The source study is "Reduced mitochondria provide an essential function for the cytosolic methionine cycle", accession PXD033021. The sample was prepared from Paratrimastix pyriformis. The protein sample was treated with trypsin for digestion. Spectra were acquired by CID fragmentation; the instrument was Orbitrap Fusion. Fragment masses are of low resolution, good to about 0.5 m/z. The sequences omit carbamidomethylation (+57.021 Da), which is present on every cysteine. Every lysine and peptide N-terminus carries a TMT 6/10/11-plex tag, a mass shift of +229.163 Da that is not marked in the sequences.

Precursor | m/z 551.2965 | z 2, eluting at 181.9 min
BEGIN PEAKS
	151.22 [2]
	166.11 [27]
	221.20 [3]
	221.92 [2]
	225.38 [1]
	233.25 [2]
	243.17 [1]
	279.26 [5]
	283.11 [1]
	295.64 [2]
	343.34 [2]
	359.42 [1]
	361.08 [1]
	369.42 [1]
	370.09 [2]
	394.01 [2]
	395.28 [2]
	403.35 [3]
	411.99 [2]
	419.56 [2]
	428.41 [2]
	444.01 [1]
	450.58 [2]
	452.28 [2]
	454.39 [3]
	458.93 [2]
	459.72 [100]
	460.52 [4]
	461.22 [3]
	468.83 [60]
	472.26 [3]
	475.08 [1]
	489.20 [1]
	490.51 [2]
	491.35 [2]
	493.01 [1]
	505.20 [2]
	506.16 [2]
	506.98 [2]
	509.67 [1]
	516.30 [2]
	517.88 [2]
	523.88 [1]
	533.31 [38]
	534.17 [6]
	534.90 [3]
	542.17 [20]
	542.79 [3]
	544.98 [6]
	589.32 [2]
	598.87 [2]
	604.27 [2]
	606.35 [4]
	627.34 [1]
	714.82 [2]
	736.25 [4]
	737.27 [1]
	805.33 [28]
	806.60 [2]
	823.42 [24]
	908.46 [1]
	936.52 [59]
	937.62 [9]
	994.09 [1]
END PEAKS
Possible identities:
1) IMDFSLF, probability 0.95
Chemical formula: C50[13C]4H81N8[15N]O13S; Error: +0.5 ppm; Bonds covered: 4 of 6; Source protein: Serine/threonine-protein kinase 4 (PAPYR_4409, A0ABQ8UKB5); Position in protein: 2383-2389; Protein's organism: Paratrimastix pyriformis; Measured neutral mass: 1100.578 Da; Order not shown by the fragments: M2-D3, F4-S5
Identified fragments: 166.11: y1, 279.26: y2, 343.34: b1, 589.32: b3, 823.42: b5, 936.52: b6, 805.33: b5-H2O, 542.17: parent-H2O++, 937.62: b6 M+1